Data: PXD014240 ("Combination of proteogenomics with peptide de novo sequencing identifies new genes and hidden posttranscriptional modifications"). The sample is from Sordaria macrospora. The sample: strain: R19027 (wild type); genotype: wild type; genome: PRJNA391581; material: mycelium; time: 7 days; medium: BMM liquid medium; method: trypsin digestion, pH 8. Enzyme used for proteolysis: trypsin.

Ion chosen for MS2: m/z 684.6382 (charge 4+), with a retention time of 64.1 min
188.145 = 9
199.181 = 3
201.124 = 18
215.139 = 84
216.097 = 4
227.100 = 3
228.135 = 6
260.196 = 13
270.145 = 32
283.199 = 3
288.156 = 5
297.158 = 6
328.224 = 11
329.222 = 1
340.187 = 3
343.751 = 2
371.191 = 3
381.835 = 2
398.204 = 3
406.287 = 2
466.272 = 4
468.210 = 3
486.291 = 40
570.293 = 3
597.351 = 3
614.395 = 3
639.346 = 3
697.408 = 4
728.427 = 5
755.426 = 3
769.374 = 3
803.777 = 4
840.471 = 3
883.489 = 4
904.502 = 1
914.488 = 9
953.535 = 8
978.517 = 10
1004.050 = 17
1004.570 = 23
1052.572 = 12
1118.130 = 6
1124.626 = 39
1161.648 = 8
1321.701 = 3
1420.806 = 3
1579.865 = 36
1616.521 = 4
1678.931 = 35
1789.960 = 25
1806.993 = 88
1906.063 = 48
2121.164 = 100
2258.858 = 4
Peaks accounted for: 260.196 y2+, 486.291 y4+, 614.395 y5+, 728.427 y6+, 914.488 y8+, 1124.626 y10+, 697.408 y12++, 1579.865 y14+, 1678.931 y15+, 1806.993 y16+, 1906.063 y17+, 953.535 y17++, 1004.050 y18++, 2121.164 y19+, 215.139 b2+, 328.224 b3+, 1004.570 b19++, 1789.960 y16-NH3+, 597.351 b6-H2O+, 1052.572 b20-H2O++, 201.124 internal LS, 216.097 internal NT, 227.100 internal PE, 228.135 internal IN, 270.145 internal LSS-H2O, 288.156 internal LSS, 340.187 internal PEL, 639.346 internal PLGENK
Assignment: TLLSSINTVQVADRIPLGENKPELK (0.99)
Mods: none
Molecular formula: C120H207N33O39
Error: +0.3 ppm
Share of listed intensity explained: 87%